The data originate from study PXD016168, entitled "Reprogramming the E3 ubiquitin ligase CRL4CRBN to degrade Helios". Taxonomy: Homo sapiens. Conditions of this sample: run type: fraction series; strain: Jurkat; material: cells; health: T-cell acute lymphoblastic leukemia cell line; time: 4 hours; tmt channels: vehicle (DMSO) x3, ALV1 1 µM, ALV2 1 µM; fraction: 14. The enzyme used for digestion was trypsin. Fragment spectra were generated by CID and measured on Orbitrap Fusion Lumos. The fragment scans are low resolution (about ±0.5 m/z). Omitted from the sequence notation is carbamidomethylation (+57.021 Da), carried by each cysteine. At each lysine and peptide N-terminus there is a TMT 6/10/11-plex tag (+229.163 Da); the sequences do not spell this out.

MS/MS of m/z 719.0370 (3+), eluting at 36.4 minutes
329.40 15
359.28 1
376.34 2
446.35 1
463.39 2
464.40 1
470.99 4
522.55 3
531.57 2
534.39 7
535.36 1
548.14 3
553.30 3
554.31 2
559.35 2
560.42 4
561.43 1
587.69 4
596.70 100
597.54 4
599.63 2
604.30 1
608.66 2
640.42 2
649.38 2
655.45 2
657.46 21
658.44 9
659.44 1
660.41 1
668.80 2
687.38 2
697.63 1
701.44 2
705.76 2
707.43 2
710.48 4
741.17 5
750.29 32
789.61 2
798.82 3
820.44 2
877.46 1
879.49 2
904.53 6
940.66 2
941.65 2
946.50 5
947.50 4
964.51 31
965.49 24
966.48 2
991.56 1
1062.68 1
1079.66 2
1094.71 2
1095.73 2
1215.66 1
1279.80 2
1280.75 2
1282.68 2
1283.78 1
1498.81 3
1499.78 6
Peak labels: y2 463.39; y3 560.42; y4 657.46; y4++ 329.40; y7 940.66; y7++ 470.99; y9 1094.71; y9++ 548.14; y10++ 596.70; b8 964.51; b9++ 531.57; b11 1215.66; b14 1498.81; b14++ 750.29; y5-H2O 710.48; b8-H2O 946.50; y3 isotope 561.43; y4 isotope 658.44; b8 isotope 965.49
Peptide: DSATSEGSPPGPDAPPSK
Confidence: secure, 99%
Other contenders: none in contention
Modifications: only the fixed ones
Matched intensity: 72%
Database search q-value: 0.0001
Source protein: Regulator of G-protein signaling 3 (RGS3, P49796)
Position in protein: 745-762